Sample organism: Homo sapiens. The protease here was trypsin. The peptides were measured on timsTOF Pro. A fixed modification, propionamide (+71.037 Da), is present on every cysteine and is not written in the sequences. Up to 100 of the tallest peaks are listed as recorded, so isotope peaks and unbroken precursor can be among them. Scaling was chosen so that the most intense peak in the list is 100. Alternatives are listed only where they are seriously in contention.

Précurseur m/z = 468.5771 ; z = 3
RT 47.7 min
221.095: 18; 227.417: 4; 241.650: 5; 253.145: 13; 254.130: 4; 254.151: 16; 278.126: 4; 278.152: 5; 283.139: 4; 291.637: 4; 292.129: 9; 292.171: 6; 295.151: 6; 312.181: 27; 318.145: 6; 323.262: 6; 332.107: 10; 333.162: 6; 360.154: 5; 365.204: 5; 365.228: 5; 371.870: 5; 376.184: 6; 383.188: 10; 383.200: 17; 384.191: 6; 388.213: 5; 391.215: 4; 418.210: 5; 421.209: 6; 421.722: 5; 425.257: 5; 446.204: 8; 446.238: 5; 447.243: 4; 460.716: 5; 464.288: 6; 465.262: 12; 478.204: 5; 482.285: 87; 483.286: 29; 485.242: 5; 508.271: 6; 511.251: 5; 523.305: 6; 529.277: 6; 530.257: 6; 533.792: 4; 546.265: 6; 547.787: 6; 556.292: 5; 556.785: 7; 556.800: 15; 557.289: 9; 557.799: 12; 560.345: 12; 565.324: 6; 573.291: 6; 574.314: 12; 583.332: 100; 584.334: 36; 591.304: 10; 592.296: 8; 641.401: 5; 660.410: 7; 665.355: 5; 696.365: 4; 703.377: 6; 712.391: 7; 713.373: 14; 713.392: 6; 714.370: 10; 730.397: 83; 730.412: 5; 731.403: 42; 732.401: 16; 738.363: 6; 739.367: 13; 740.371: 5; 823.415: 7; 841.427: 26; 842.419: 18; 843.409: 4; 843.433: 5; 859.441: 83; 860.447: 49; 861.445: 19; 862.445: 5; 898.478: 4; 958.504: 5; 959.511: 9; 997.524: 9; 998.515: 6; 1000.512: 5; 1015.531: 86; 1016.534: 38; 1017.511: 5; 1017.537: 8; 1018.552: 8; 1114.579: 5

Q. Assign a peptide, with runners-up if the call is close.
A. YGAPGVEFTGLHR
Conf.: 99%

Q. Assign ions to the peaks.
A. 221.10 is b2+, 241.65 is y4++, 254.15 is int. PGV, 283.14 is int. GAPG, 292.13 is b3+, 292.17 is y5++, 295.15 is y2-NH3+, 312.18 is y2+, 376.18 is int. VEF, 418.21 is a5+, 425.26 is y3+, 446.20 is b5+, 465.26 is y4-NH3+, 482.29 is y4+, 483.29 is y4+ iso1, 508.27 is y9++, 547.79 is y10-H2O++, 556.80 is y10++, 565.32 is y5-H2O+, 583.33 is y5+, 584.33 is y5+ iso1, 712.39 is y6-H2O+, 713.37 is y6-NH3+, 713.39 is y6-H2O+ iso1, 714.37 is y6-NH3+ iso1, 730.40 is y6+, 731.40 is y6+ iso1, 732.40 is y6+ iso2, 841.43 is y7-H2O+, 842.42 is y7-NH3+, 859.44 is y7+, 860.45 is y7+ iso1, 861.45 is y7+ iso2, 862.45 is y7+ iso3, 958.50 is y8+, 997.52 is y9-H2O+, 998.52 is y9-NH3+, 1015.53 is y9+, 1016.53 is y9+ iso1, 1017.54 is y9+ iso2

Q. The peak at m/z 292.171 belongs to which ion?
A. m/z: 292.171 | Ion: y5++ | Description: the last 5 residues (TGLHR), charge 2+

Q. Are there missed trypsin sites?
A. The peptide contains none.

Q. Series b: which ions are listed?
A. b2, b3 and b5.

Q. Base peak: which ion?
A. The m/z 583.332 peak is y5+, meaning the last 5 residues (TGLHR), charge 1+.